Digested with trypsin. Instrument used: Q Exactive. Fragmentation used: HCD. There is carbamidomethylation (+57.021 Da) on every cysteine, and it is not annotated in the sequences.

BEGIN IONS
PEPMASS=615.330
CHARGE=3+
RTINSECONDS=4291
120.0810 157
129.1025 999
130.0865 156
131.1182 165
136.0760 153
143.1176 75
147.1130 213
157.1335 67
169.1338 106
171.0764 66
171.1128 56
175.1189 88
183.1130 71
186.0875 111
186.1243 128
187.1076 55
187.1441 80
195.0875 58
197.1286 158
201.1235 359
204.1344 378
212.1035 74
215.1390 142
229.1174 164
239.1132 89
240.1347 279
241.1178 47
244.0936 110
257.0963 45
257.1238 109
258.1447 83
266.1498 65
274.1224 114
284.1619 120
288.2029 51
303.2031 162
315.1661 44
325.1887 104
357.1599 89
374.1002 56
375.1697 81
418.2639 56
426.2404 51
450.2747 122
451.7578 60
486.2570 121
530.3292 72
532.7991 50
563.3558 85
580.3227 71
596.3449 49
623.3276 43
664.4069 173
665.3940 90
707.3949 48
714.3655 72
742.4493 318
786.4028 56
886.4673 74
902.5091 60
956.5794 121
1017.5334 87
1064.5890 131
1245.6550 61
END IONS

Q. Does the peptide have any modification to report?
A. None to report.

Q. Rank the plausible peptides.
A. VEKEIDIDTHTIFVGK [high]

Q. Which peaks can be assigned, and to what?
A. 120.0810 = imm(F), 129.1025 = y1-H2O, 130.0865 = y1-NH3, 147.1130 = y1, 186.1243 = y2-H2O, 187.1076 = y2-NH3, 201.1235 = a2, 204.1344 = y2, 229.1174 = b2, 303.2031 = y3, 450.2747 = y4, 451.7578 = y8++, 486.2570 = b4, 563.3558 = y5, 623.3276 = y11++, 664.4069 = y6, 714.3655 = b6, 902.5091 = y8, 1017.5334 = y9, 1245.6550 = y11